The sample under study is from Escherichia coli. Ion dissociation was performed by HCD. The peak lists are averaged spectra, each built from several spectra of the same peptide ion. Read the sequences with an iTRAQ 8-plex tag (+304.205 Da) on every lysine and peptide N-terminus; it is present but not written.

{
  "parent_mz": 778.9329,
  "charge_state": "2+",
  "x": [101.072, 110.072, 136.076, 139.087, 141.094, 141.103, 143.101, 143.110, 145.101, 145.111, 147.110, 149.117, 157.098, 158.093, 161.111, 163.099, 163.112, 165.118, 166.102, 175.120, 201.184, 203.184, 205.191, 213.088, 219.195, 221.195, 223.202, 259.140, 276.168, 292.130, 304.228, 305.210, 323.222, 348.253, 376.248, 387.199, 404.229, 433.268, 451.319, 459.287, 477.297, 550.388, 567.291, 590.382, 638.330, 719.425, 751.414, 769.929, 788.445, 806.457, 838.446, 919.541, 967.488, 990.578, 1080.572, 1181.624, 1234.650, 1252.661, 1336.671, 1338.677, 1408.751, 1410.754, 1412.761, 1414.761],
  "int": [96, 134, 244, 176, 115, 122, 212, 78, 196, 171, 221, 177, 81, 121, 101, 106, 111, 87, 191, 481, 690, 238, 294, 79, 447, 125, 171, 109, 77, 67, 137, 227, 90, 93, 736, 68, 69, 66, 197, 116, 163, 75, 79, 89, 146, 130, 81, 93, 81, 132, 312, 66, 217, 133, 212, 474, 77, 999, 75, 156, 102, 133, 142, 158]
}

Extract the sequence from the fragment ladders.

The precursor ion (m/z 778.9329, charge 2+) has a neutral mass of 1555.851 Da.

Beginning at water plus a proton (19.018), read the y ions from the C-terminus:
y1 175.120: +156.102 = R
y2 276.168: +101.048 = T
y3 404.229: +128.061 = Q
y4 567.291: +163.062 = Y
y5 638.330: +71.039 = A
y6 751.414: +113.084 = L/I
y7 838.446: +87.032 = S
y8 967.488: +129.042 = E
y9 1080.572: +113.084 = L/I
y10 1181.624: +101.052 = T
The whole peptide (MH+) lies 375.23 above the last y ion, matching A with the terminal +304.21

For the b series, read from the N-terminus and start from a proton (1.007):
b1 376.248: +375.241 = A with the terminal +304.21
b2 477.297: +101.049 = T
b3 590.382: +113.085 = L/I
b4 719.425: +129.043 = E
b5 806.457: +87.032 = S
b6 919.541: +113.084 = L/I
b7 990.578: +71.037 = A

ATLESIAYQTR, calculated mass 1555.851 Da, is the peptide that was matched. The mass differences alone cannot distinguish L from I.

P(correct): 99%
Ion assignments: [(175.120, "y1"), (276.168, "y2"), (404.229, "y3"), (567.291, "y4"), (638.330, "y5"), (751.414, "y6"), (838.446, "y7"), (967.488, "y8"), (1080.572, "y9"), (1181.624, "y10"), (376.248, "b1"), (477.297, "b2"), (590.382, "b3"), (719.425, "b4"), (806.457, "b5"), (919.541, "b6"), (990.578, "b7"), (158.093, "y1-NH3"), (259.140, "y2-NH3"), (387.199, "y3-NH3"), (459.287, "b2-H2O"), (788.445, "b5-H2O"), (348.253, "a1"), (769.929, "precursor-H2O++"), (101.072, "Q immonium"), (136.076, "Y immonium"), (305.210, "whole tag")]